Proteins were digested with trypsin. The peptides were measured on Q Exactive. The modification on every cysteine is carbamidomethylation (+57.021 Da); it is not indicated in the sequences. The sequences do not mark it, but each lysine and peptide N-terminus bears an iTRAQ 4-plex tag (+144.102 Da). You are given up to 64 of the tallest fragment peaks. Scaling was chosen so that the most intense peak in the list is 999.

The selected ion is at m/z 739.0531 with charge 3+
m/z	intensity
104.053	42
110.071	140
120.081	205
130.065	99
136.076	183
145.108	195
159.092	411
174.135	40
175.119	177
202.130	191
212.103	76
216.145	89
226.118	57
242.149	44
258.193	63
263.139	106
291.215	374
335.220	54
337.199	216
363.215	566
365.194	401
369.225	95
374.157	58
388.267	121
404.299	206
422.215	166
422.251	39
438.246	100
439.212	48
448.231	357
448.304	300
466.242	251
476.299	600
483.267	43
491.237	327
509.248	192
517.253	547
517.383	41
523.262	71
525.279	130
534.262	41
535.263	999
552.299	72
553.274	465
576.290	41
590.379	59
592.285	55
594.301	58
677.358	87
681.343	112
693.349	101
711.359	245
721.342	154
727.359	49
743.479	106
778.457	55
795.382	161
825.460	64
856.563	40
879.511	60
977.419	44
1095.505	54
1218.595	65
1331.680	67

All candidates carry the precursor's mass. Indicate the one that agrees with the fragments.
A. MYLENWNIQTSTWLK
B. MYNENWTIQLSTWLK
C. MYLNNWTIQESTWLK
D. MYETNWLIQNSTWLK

MYLENWNIQTSTWLK, candidate A. The matched b and y ions number 10 for A, 5 for B, 6 for C and 5 for D.

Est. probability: 99%
What each peak is: 159.092 imm. W | 291.215 y1 | 404.299 y2 | 145.108 intact tag | 136.076 imm. Y | 795.382 b5 | 681.343 b4 | 552.299 b3 | 879.511 y6 | 590.379 y3 | 778.457 y5 | 1095.505 b7 | 439.212 b2 | 104.053 imm. M